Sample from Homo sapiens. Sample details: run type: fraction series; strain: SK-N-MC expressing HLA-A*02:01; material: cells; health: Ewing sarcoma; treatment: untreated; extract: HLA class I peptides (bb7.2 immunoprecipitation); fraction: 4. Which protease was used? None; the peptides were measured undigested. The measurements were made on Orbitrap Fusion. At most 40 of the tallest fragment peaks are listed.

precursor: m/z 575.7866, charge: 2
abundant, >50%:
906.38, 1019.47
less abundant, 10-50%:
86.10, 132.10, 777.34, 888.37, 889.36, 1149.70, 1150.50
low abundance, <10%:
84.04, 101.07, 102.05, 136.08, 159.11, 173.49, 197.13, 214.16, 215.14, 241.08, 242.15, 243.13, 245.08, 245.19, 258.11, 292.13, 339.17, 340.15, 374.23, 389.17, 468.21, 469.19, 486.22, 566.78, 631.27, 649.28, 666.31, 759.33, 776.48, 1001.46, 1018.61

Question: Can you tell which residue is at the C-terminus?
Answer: Leucine or isoleucine, written L/I.

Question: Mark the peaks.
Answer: 132.10 y1 +L | 245.19 y2 +L | 374.23 y3 +E | 242.15 b2 +QL | 486.22 b4 +DE | 649.28 b5 +Y | 777.34 b6 +Q | 906.38 b7 +E | 1019.47 b8 +L | 339.17 b3-H2O | 340.15 b3-NH3 | 468.21 b4-H2O | 469.19 b4-NH3 | 631.27 b5-H2O | 759.33 b6-H2O | 888.37 b7-H2O | 889.36 b7-NH3 | 1001.46 b8-H2O | 101.07 a1 | 214.16 a2 | 566.78 parent-H2O++ | 215.14 int(EL-CO) | 243.13 int(EL) | 245.08 int(DE) | 258.11 int(QE) | 292.13 int(YQ) | 86.10 imm(L/I) | 102.05 imm(E) | 136.08 imm(Y)

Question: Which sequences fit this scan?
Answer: QLDEYQELL
Estimated confidence: near certain

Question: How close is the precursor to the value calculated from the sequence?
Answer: m/z calculated: 575.7850. Resulting error: +2.8 ppm.

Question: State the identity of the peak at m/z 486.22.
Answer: You are looking at b4 at m/z 486.22, which corresponds to the first 4 residues (QLDE), charge 1+.